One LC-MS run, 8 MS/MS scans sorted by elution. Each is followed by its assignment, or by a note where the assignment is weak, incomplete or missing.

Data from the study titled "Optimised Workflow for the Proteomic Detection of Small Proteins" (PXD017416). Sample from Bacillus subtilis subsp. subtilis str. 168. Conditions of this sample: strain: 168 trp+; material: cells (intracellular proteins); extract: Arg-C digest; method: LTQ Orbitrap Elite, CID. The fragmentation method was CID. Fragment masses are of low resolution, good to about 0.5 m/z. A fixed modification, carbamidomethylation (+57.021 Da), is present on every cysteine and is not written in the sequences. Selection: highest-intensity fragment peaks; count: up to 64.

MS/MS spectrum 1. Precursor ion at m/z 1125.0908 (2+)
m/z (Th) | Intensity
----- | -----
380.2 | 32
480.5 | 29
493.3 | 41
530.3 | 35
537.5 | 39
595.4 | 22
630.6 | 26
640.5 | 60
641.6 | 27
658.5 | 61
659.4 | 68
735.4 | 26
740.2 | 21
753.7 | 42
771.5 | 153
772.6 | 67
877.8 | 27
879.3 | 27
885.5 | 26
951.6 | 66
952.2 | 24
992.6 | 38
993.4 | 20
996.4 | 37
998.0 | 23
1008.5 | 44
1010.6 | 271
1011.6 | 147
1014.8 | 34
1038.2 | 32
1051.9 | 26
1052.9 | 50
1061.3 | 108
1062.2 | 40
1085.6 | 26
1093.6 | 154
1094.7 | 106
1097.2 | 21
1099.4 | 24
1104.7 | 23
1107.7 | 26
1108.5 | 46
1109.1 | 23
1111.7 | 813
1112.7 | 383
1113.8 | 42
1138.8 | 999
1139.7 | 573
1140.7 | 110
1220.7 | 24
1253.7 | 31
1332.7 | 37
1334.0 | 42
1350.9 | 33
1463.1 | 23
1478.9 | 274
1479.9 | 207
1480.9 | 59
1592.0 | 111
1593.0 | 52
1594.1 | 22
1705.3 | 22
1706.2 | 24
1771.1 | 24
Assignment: FSGGPVIIPKDPRFEEYGLK (fairly high)
Calculated monoisotopic mass: 2248.1892 Da
Intensity explained: 67%
Bond coverage: 6 of 19
Protein: Lactate utilization protein C (lutC, O32259)
Residues the ladder does not order: F1-I7, P9-K10, P12-R13, F14-E16, Y17-K20
Annotation: y4 = 480.5; a7 = 630.6; b7-H2O = 640.5; b7-H2O iso1 = 641.6; b7 = 658.5; y12++ = 740.2; b8-H2O = 753.7; b8 = 771.5; b8 iso1 = 772.6; y7 = 885.5; b11-H2O = 1093.6; b11 = 1111.7; b11 iso1 = 1112.7; y9 = 1138.8; y9 iso1 = 1139.7; y10 = 1253.7; y12 = 1478.9; y12 iso1 = 1479.9; y13 = 1592.0; y13 iso1 = 1593.0

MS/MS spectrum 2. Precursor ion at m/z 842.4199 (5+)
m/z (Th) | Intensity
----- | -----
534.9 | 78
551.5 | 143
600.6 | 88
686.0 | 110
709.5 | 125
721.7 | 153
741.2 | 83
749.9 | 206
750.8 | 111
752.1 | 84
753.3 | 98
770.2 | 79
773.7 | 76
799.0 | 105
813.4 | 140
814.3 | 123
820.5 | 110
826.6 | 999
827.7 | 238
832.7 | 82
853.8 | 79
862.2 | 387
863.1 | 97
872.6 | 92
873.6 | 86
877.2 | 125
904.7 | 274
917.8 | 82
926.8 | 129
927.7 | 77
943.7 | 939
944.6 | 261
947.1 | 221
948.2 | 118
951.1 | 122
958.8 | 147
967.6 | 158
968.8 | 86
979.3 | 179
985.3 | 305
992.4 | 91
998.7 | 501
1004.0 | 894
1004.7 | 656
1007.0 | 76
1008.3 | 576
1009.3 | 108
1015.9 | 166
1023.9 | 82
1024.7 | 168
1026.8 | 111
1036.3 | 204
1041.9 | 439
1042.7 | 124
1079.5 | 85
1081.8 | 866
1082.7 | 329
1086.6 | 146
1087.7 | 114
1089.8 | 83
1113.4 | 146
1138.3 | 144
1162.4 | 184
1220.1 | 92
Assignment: KESELEGVTLLGNQGTNYLFEYAPDVLESFPNKHVNR (fairly high)
Calculated monoisotopic mass: 4207.0862 Da
Intensity explained: 48%
Bond coverage: 12 of 36
Protein: NADPH-dependent 7-cyano-7-deazaguanine reductase (queF, O31678)
Residues the ladder does not order: K1-V8, T9-L10, G15-Y18, P24-R37
Annotation: b11++ = 600.6; b13++ = 686.0; b14++ = 749.9; y14++ = 826.6; y15++ = 862.2; b8 = 872.6; y16++ = 943.7; b18++ = 967.6; y25+++ = 985.3; y26+++ = 1004.0; y17++ = 1008.3; y27+++ = 1041.9; y18++ = 1081.8; b10 = 1086.6; b10 iso1 = 1087.7; y19++ = 1138.3

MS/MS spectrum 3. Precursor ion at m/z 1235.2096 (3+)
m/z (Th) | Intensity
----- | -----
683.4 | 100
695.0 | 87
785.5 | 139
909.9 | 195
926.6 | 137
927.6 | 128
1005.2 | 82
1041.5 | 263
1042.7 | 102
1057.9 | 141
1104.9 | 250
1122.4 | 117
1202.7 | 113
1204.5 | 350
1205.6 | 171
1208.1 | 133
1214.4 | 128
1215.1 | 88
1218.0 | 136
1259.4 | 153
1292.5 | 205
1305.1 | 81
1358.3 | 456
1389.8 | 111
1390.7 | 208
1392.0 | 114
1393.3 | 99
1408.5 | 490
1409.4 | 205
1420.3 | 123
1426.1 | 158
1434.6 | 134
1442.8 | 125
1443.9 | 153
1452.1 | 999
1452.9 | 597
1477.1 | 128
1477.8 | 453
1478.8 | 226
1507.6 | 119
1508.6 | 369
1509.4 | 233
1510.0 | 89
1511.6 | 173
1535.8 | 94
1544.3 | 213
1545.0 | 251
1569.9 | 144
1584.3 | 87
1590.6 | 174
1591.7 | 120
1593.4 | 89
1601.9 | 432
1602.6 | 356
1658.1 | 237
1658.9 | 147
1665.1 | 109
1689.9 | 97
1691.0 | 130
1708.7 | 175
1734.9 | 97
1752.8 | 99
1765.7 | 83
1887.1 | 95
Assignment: NSSTIDALSTMVM[Oxidation]EGSM[Oxidation]VKVISWYDNESGYSNR (medium); NSSTIDALSTM[Oxidation]VMEGSM[Oxidation]VKVISWYDNESGYSNR (very low); NSSTIDALSTM[Oxidation]VM[Oxidation]EGSMVKVISWYDNESGYSNR (very low)
Protein: Glyceraldehyde-3-phosphate dehydrogenase 1 (gapA, P09124)
Annotation for the first candidate: y6 = 683.4; b8-NH3 = 785.5; y8 = 926.6; y9 = 1041.5; y9 iso1 = 1042.7; b20++ = 1057.9; y19++ = 1104.9; b12-H2O = 1202.7; y10 = 1204.5; y10 iso1 = 1205.6; y22++ = 1292.5; b25++ = 1389.8; y11 = 1390.7; y24++ = 1408.5; y25++ = 1452.1; y12 = 1477.8; y12 iso1 = 1478.8; y26++ = 1508.6; b27++ = 1511.6; b15-H2O = 1535.8; y13 = 1590.6; y13 iso1 = 1591.7; y29++ = 1658.1; b30++ = 1665.1; y14 = 1689.9; y30++ or b31++ = 1708.7; b32++ = 1765.7; b18 = 1887.1

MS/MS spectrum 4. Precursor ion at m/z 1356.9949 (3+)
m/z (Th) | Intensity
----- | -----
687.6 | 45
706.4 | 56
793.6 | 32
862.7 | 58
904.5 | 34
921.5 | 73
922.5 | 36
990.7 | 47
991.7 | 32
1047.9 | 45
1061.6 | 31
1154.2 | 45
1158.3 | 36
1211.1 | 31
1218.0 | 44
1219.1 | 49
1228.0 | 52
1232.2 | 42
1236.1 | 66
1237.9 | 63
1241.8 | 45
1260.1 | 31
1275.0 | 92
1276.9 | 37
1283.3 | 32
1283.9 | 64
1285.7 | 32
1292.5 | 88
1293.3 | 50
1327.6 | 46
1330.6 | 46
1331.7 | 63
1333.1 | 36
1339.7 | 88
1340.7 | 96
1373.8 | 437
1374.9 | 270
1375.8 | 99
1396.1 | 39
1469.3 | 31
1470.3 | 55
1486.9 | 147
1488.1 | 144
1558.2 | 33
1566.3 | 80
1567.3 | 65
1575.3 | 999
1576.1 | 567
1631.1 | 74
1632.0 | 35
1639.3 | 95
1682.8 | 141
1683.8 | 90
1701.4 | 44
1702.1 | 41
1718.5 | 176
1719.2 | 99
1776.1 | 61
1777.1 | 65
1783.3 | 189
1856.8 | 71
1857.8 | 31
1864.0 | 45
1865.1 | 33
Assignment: MNIFEASQPNFLEQLDLSKYTLLPNTAGASTAEEAVR (fairly high)
Calculated monoisotopic mass: 4068.0150 Da
Intensity explained: 51%
Bond coverage: 14 of 36
Protein: Thiazole synthase (thiG, O31618)
Residues the ladder does not order: M1-A6, P9-N10, L12-E13, Q14-L15, D16-K19, Y20-L22, N25-T26, G28-A29, S30-R37
Annotation: b6 = 706.4; b7 = 793.6; y8 = 862.7; b8-NH3 = 904.5; b8 = 921.5; b8 iso1 = 922.5; y10 = 990.7; y10 iso1 = 991.7; y11 = 1061.6; y22++ = 1154.2; y24++ = 1275.0; y13 = 1276.9; b22++ = 1292.5; y14 = 1373.8; y14 iso1 = 1374.9; y26++ = 1396.1; y27++ = 1469.3; y15 = 1486.9; y15 iso1 = 1488.1; y29++ = 1575.3; y30++ or b30-H2O++ = 1639.3; y31++ = 1682.8; y18 = 1864.0; y18 iso1 = 1865.1

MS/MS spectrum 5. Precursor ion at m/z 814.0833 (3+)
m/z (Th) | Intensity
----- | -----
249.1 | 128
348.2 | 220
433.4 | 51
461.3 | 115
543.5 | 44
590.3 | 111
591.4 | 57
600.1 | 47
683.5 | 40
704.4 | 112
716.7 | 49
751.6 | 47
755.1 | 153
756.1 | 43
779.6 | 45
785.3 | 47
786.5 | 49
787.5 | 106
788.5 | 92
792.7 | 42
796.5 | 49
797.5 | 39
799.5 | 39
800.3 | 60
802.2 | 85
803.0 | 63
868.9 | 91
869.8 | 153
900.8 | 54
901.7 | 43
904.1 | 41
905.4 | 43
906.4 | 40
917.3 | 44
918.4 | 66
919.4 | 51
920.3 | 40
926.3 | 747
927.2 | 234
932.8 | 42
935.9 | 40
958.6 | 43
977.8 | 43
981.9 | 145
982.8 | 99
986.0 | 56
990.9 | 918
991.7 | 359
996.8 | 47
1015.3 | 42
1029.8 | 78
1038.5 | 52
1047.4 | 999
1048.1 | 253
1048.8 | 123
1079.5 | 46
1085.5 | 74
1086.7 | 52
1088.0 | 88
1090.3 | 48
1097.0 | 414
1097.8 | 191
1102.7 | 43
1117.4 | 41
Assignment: [Gln->pyro-Glu]-QHVLENLDFYLGQLAENVAKR (high)
Calculated monoisotopic mass: 2439.2547 Da
Intensity explained: 55%
Bond coverage: 10 of 20
Protein: Lactate utilization protein B (lutB, O07021)
Residues the ladder does not order: Q1-H2, L7-D8, G12-L14, A15-R21
Annotation: b2 = 249.1; b3 = 348.2; b4 = 461.3; y10++ = 543.5; b5 = 590.3; b5 iso1 = 591.4; y11++ = 600.1; b6 = 704.4; y13++ = 755.1; y7 = 787.5; b7-H2O = 799.5; y15++ = 868.9; y16++ = 926.3; y17++ = 990.9; y18++ = 1047.4; b9 = 1079.5; y19++ = 1097.0

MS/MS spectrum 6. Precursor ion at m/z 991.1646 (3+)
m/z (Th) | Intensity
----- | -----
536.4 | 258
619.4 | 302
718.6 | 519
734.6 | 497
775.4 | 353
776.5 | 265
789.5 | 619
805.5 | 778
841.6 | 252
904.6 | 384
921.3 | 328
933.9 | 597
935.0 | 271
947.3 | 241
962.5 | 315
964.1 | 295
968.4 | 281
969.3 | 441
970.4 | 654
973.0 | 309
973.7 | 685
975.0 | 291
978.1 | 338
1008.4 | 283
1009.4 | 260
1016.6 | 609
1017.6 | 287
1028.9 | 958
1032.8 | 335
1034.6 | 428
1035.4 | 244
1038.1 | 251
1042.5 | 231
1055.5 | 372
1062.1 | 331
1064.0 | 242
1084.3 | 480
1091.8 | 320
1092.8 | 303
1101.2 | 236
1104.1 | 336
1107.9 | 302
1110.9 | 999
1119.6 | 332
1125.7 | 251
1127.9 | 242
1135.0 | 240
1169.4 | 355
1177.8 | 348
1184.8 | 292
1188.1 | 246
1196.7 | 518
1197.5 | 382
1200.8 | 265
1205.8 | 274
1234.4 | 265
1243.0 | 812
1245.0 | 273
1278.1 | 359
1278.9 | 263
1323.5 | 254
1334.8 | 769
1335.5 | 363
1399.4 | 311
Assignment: GGVIMDVINAEQAKIAEEAGAVAVM[Oxidation]ALER (medium); GGVIM[Oxidation]DVINAEQAKIAEEAGAVAVMALER (very low)
Protein: Pyridoxal 5'-phosphate synthase subunit PdxS (pdxS, P37527)
Annotation for the first candidate: y6 = 734.6; y7 = 805.5; y8 = 904.6; y10 = 1032.8; b21++ = 1034.6; b22++ = 1084.3; b23++ = 1119.6; b24++ = 1169.4; b25++ = 1243.0; b26++ = 1278.1; y25++ = 1323.5; b27++ = 1334.8; b28++ = 1399.4

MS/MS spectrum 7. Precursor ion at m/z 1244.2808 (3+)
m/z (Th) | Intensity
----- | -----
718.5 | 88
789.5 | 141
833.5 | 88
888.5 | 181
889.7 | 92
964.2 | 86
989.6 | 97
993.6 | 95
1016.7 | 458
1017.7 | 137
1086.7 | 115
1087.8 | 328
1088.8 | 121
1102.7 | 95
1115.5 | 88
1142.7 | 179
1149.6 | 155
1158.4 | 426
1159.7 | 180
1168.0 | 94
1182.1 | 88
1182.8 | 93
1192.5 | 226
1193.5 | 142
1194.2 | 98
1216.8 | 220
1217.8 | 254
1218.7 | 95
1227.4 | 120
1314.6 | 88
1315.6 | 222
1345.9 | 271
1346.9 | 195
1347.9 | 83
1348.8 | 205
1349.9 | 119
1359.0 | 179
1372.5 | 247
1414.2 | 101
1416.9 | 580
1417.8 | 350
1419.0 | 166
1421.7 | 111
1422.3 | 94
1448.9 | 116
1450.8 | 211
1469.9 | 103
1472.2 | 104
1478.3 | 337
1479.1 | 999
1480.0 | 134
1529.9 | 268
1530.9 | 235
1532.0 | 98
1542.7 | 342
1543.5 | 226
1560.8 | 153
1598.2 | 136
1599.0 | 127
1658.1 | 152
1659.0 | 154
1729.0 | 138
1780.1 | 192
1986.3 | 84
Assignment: GMAEMQKGGVIMDVINAEQAKIAEEAGAVAVMALER (high)
Calculated monoisotopic mass: 3729.8562 Da
Intensity explained: 57%
Bond coverage: 20 of 35
Protein: Pyridoxal 5'-phosphate synthase subunit PdxS (pdxS, P37527)
Residues the ladder does not order: G1-Q6, M12-D13, N16-A17, E18-Q19, A20-K21, G27-A28, V31-R36
Annotation: y6 = 718.5; y7 = 789.5; b8 = 833.5; y8 = 888.5; y8 iso1 = 889.7; b10 = 989.6; y10 = 1016.7; y10 iso1 = 1017.7; y11 = 1087.8; y11 iso1 = 1088.8; b11 = 1102.7; y22++ = 1142.7; b22++ = 1158.4; y23++ = 1192.5; y12 = 1216.8; y25++ = 1315.6; y13 = 1345.9; y13 iso1 = 1346.9; b13 = 1348.8; b13 iso1 = 1349.9; y14 = 1416.9; y14 iso1 = 1417.8; y27++ = 1421.7; b28++ = 1422.3; b29++ = 1472.2; y29++ = 1478.3; y15 = 1529.9; y15 iso1 = 1530.9; y30++ = 1542.7; b15 = 1560.8; y16 or b33++ = 1658.1; y17 = 1729.0; y19 = 1986.3

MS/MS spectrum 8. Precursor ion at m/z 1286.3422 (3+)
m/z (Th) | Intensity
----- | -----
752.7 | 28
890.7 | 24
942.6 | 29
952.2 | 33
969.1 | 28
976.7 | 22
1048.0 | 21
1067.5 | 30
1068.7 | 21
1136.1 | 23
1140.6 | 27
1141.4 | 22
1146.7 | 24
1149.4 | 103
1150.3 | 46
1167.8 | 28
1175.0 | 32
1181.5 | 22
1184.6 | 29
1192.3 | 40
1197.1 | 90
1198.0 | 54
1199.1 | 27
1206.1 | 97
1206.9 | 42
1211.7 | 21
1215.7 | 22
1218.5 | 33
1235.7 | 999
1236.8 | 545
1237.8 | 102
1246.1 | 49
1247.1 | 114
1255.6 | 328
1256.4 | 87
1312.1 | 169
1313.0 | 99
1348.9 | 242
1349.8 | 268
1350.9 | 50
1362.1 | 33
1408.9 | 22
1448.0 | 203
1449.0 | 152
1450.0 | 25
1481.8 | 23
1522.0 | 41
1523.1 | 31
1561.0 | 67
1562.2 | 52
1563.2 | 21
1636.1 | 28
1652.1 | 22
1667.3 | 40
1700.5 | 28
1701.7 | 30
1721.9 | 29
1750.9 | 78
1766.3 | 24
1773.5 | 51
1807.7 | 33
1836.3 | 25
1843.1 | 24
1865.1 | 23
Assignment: SLLPDPVETLKASEQLLEEGFIVLPYTSDDVVLAR (low)
Annotation: b21++ = 1149.4; b22-H2O++ = 1197.1; b22++ = 1206.1; y11 = 1235.7; y11 iso1 = 1236.8; b23-NH3++ or b12-H2O = 1247.1; b23++ = 1255.6; b24++ = 1312.1; y12 = 1348.9; y13 = 1448.0; y13 iso1 = 1449.0; y14 = 1561.0; y14 iso1 = 1562.2; b31++ = 1700.5